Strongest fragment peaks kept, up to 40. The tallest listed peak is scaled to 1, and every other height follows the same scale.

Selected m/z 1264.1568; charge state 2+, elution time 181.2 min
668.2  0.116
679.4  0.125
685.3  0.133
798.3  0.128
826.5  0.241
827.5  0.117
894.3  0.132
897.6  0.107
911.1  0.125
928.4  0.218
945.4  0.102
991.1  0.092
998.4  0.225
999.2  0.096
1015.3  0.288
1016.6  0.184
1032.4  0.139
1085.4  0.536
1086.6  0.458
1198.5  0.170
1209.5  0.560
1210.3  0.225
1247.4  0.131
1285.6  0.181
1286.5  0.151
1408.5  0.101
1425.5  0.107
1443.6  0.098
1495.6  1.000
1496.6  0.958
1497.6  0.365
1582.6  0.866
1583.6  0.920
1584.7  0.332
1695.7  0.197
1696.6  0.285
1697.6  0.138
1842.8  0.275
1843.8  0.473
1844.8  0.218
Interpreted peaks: b6-NH3 = 668.2 | b6 = 685.3 | y5 = 826.5 | y5 M+1 = 827.5 | b8 = 945.4 | y7 = 998.4 | y7 M+1 = 999.2 | b9-NH3 = 1015.3 | b9 = 1032.4 | y8 = 1085.4 | y9 = 1198.5 | y10 = 1285.6 | y10 M+1 = 1286.5 | b13-NH3 = 1425.5 | y12 = 1495.6 | y12 M+1 = 1496.6 | y13 = 1582.6 | y13 M+1 = 1583.6 | y14 = 1695.7 | y15 = 1842.8
Matches:
1. NNNDNIFLSPLSISTAFAMTK[+229.1629]	firm, 99%
Monoisotopic mass: 2526.2991 Da
Precursor mass error: -0.0 ppm
Bond coverage: 9 of 20
Protein: Antithrombin-III (SERPINC1, P41361)
Residues: 104-124
Precursor neutral mass: 2526.299 Da
Order taken from the database: N1-I6, P10-L11, T15-A16, F17-K21

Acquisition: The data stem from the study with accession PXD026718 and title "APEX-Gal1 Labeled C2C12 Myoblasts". Species of origin: Mus musculus. The sample: strain: C2C12; material: myoblast cells; treatment: APEX-galectin-1 proximity labeling; extract: streptavidin enrichment of biotinylated proteins. Proteins were proteolysed with trypsin. Acquired on Orbitrap Fusion with CID. Fragments were measured at unit resolution, so match them within 0.5 m/z.